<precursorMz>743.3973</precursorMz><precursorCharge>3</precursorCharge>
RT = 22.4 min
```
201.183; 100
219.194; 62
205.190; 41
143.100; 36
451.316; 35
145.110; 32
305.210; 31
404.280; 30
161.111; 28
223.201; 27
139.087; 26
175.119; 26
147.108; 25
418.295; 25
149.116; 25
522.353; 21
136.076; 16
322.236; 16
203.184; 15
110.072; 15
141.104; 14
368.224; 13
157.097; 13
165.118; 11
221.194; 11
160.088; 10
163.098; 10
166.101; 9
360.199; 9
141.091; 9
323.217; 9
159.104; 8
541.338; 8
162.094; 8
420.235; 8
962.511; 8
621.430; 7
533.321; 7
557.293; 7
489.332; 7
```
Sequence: (itraq8)-VHVTQEDFEM(ox)AVAK(itraq8) (prob. 90%)
Modified residues: an iTRAQ 8-plex tag on the N-terminus, oxidation on M10 and an iTRAQ 8-plex tag on K14 | Molecular formula: C84[13C]14H158N24[15N]2O30S | Calculated mass: 2227.1768 Da | Explained intensity: 18% | Bonds covered: 5 of 13 | Observed mass: 2227.170 Da | Stretches of unproven order: V3-D7, F8-V12
Peak labels:
110.072	H immonium
305.210	intact tag
404.280	b1
451.316	y1
522.353	y2
541.338	b2
557.293	b7++

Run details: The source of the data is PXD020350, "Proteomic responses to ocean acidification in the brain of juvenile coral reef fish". Organism(s): Acanthochromis polyacanthus. Sample conditions: material: whole brain; time: juvenile, 5 weeks old; extract: protein, tryptic peptides, SCX fractionated; mixed channels: control and elevated CO2 (short-term, long-term, inter-generational) for sensitive and tolerant parental phenotypes. Digestion: trypsin. The measurements were made on Q Exactive HF.